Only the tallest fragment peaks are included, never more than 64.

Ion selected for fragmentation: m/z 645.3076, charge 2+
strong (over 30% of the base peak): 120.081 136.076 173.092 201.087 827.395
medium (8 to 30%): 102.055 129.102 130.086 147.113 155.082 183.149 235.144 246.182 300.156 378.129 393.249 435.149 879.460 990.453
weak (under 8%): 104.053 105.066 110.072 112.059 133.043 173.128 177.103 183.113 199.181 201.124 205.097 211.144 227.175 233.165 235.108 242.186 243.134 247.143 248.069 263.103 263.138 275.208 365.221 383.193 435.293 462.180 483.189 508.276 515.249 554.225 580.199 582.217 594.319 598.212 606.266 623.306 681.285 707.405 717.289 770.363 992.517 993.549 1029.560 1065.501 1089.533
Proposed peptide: AEVYGFDDFVK
Match confidence: secure
Modified residues: none; Mass error: +2.4 ppm; Explained intensity: 71%; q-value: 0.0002; From protein: Ribosome-binding ATPase YchF (ychF, S6A8B7); Protein positions: 324-334; Observed mass: 1288.601 Da; Residues the ladder does not order: A1-E2
Marked peaks: imm(E) 102.055, imm(F) 120.081, y1-H2O 129.102, y1-NH3 130.086, imm(Y) 136.076, y1 147.113, a2 173.092, internal GF-CO 177.103, b2 201.087, internal GF 205.097, internal FD-CO 235.108, internal VY-CO 235.144, y2 246.182, internal FV 247.143, internal FD 263.103, internal VY 263.138, b3 300.156, internal FDD 378.129, y3 393.249, internal GFDD 435.149, internal YGFD 483.189, y4 508.276, y5 623.306, y6 770.363, y7 827.395, y8 990.453, y9 1089.533

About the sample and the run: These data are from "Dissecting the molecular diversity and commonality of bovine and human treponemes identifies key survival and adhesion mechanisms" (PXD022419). Conditions of this sample: organism: Treponema pedis; material: cell pellet. The sample was digested using trypsin. Mass spectrometer: Q Exactive.